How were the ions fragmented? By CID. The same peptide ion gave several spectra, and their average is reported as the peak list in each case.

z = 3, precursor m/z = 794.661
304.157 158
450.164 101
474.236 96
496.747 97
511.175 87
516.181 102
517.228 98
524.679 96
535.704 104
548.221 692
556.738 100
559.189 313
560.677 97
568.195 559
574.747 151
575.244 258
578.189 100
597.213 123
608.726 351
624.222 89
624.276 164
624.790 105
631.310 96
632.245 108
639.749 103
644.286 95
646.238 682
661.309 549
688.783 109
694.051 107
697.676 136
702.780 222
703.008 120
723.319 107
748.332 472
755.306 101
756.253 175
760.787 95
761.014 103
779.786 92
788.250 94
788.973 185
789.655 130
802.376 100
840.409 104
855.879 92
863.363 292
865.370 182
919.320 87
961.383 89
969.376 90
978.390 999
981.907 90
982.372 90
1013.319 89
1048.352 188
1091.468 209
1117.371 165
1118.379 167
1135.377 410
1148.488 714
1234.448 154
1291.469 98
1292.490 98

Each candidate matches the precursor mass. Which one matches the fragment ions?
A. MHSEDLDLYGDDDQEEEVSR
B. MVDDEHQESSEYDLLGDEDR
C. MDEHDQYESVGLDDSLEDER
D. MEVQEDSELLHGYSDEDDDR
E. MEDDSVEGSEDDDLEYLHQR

C = MDEHDQYESVGLDDSLEDER.

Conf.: 0.99
Identified fragments:
y2: 304.157
b8++: 524.679
y4: 548.221
b9-H2O++: 559.189
b9++: 568.195
y10++: 574.747
b10-H2O++: 608.726
y11++: 624.276
b11++: 646.238
y5: 661.309
b12++: 702.780
y13-H2O++: 723.319
y6: 748.332
b6: 756.253
precursor-NH3+++: 788.973
y7: 863.363
y8: 978.390
b8: 1048.352
y9: 1091.468
b9-H2O: 1117.371
b9-H2O isotope: 1118.379
b9: 1135.377
y10: 1148.488
b10: 1234.448
b11: 1291.469
b11 isotope: 1292.490